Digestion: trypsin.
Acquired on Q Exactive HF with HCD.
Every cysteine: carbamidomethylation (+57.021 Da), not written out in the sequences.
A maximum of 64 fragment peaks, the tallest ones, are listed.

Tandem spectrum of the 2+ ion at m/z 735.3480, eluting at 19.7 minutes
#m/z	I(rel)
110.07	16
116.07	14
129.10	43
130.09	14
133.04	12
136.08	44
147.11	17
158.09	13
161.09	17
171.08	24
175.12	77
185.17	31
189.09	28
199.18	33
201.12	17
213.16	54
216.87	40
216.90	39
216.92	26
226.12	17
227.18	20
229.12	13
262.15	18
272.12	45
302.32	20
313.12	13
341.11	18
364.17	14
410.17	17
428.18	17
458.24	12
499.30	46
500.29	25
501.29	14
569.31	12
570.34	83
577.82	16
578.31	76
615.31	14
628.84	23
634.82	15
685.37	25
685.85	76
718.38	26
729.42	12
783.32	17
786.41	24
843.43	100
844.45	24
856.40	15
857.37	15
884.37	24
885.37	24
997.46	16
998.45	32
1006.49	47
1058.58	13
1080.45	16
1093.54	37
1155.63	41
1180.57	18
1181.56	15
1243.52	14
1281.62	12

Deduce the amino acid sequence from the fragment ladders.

The precursor, m/z 735.3480 with charge state 2+, has neutral mass 1468.681 Da.

Here is the y series, read from the C-terminus and starting from water plus a proton (19.018):
y1 175.12: +156.10 = R
y? 499.30: +324.18 = an unresolved gap
y? 570.34: +71.04 = A
y? 685.37: +115.03 = D
y? 786.41: +101.04 = T
y? 843.43: +57.02 = G
y? 1006.49: +163.06 = Y
y? 1093.54: +87.05 = S
y? 1180.57: +87.03 = S
y? 1281.62: +101.05 = T
End of the y ladder to MH+: 188.07 = a mass that would fit G + M, or S + T

Combined: {188.07}TSSYGTDA{324.18}R. These steps give only the mass of each gap.

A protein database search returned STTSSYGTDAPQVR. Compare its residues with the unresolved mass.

Gap 188.07 -> ST (188.080)
Gap 324.18 -> PQV (324.180)
Calculated mass 1468.679 Da; observed 1468.681 Da.

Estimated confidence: 99%
Annotation: 175.12 is y1 +R | 499.30 is y4 +PQV | 570.34 is y5 +A | 685.37 is y6 +D | 786.41 is y7 +T | 843.43 is y8 +G | 1006.49 is y9 +Y | 1093.54 is y10 +S | 1180.57 is y11 +S | 1281.62 is y12 +T | 189.09 is b2 +ST | 158.09 is y1-NH3 | 171.08 is b2-H2O | 272.12 is b3-H2O | 161.09 is a2 | 136.08 is Imm-Y